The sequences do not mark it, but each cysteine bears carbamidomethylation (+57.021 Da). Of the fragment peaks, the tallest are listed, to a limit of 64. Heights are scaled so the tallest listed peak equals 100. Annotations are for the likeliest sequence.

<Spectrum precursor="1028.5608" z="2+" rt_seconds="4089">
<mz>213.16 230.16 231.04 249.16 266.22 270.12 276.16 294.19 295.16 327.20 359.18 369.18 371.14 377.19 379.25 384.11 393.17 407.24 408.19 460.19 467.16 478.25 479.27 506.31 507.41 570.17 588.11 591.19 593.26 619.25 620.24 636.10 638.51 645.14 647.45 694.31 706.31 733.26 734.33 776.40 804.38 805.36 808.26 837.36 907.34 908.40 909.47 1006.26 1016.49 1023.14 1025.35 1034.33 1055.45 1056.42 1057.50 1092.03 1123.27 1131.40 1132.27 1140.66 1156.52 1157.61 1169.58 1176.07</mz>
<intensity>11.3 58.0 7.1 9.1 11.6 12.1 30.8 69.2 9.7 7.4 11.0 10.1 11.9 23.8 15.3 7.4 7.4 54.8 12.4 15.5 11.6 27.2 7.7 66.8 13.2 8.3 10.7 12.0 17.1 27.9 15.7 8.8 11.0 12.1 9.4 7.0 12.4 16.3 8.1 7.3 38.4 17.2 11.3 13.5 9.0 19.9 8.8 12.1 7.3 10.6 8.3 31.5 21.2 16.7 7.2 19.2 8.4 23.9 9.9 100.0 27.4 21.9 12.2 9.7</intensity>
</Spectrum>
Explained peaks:
y6 694.31
y7 +N 808.26
y8 +V 907.34
y10 +YV 1169.58
b2 +TQ 230.16
b3 +F 377.19
b4 +T 478.25
b2-NH3 213.16
b3-H2O 359.18
b4-H2O 460.19
b4 13C 479.27
Proposed peptide: TQFTQPALYVVNALSYLK
Assignment confidence: 0.90
Alternatives: none found
Modified residues: none
Elemental formula: C97H150N22O27
Calculated mass: 2055.1041 Da
Matched intensity: 17%
Backbone bonds with an ion: 7 of 17
Protein: Polyketide biosynthesis malonyl CoA-acyl carrier protein transacylase PksC (pksC, O34825)
Location: 54-71
Measured neutral mass: 2055.107 Da
Order not fixed by the main ion series: T1-Q2, Q5-L8, Y9-V10, A13-K18

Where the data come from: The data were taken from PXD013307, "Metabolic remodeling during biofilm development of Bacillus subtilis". The sample was taken from Bacillus subtilis subsp. subtilis NCIB 3610 = ATCC 6051 = DSM 10. Conditions of this sample: strain: NCIB 3610; material: pellicle biofilm cells; time: 32 h. The sample was digested using trypsin. Dissociation method: HCD. Fragment m/z values are accurate only to about 0.5.